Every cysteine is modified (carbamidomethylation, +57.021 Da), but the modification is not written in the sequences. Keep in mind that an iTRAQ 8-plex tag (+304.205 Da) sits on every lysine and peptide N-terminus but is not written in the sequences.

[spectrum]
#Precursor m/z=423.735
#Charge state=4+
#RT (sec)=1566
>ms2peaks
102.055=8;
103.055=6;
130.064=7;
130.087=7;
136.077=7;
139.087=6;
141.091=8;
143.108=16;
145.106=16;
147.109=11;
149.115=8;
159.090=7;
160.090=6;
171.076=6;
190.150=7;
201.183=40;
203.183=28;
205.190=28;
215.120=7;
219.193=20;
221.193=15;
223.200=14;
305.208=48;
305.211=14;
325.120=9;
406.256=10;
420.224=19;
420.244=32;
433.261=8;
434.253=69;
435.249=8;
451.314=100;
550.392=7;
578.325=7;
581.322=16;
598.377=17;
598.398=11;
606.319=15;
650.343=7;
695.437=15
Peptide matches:
1. EFSTNNPFK (99%)
Modified residues: only the fixed ones
Elemental formula: C63[13C]14H118N18[15N]2O22
Precursor neutral mass: 1690.911 Da
Peak assignments:
102.055: Imm-E
305.211: tag ion
406.256: a1
434.253: b1
451.314: y1
581.322: b2
598.377: y2
650.343: b3-H2O
695.437: y3

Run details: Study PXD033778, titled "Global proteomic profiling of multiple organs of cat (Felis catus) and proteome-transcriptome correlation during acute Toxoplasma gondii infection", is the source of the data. Derived from Felis catus. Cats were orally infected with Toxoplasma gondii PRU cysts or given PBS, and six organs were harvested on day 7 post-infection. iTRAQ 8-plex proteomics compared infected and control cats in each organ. Conditions of this sample: time: 7 days post-infection. Enzyme: trypsin. The instrument used was TripleTOF 5600.